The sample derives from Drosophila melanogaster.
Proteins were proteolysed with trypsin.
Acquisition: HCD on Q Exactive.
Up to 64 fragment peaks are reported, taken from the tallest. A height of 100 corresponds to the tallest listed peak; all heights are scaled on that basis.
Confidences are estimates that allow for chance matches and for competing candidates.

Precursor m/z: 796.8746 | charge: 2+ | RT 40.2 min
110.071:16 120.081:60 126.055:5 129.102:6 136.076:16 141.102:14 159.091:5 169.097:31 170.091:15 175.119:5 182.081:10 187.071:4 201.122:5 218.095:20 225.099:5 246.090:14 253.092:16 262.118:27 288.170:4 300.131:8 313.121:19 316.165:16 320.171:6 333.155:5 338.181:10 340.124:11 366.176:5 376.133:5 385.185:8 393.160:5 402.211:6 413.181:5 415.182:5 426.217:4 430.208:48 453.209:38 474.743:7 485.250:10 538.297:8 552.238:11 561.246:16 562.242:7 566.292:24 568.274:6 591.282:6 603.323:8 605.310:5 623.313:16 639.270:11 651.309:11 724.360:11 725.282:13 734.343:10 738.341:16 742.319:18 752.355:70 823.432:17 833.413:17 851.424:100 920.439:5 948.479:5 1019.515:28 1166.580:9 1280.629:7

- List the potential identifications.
  LSHDLGEVPAFNMY
Confidence: 0.99

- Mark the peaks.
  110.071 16 H immonium
120.081 60 F immonium
126.055 5 unassigned
129.102 6 unassigned
136.076 16 Y immonium
141.102 14 internal PA-CO
159.091 5 unassigned
169.097 31 internal PA
170.091 15 unassigned
175.119 5 unassigned
182.081 10 y1
187.071 4 internal GE
201.122 5 b2
218.095 20 internal NM-CO
225.099 5 internal SH
246.090 14 internal NM
253.092 16 internal HD
262.118 27 internal FN
288.170 4 unassigned
300.131 8 unassigned
313.121 19 y2
316.165 16 internal PAF
320.171 6 b3-H2O
333.155 5 internal AFN
338.181 10 b3
340.124 11 internal SHD
366.176 5 internal HDL
376.133 5 unassigned
385.185 8 unassigned
393.160 5 internal FNM
402.211 6 unassigned
413.181 5 unassigned
415.182 5 internal DLGE
426.217 4 b8++
430.208 48 internal PAFN
453.209 38 b4
474.743 7 b9++
485.250 10 unassigned
538.297 8 a5
552.238 11 unassigned
561.246 16 internal PAFNM
562.242 7 unassigned
566.292 24 b5
568.274 6 unassigned
591.282 6 unassigned
603.323 8 unassigned
605.310 5 unassigned
623.313 16 b6
639.270 11 unassigned
651.309 11 unassigned
724.360 11 a7
725.282 13 unassigned
734.343 10 b7-H2O
738.341 16 unassigned
742.319 18 y6
752.355 70 b7
823.432 17 a8
833.413 17 b8-H2O
851.424 100 b8
920.439 5 unassigned
948.479 5 b9
1019.515 28 b10
1166.580 9 b11
1280.629 7 b12

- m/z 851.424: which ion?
  m/z 851.424, ion b8, the first 8 residues (LSHDLGEV), charge 1+.

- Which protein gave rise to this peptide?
  Larval serum protein 2 (Lsp2, Q24388), residues 275 to 288.

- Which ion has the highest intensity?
  m/z 851.424 = b8; the first 8 residues (LSHDLGEV), charge 1+.

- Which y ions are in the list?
  y1, y2 and y6.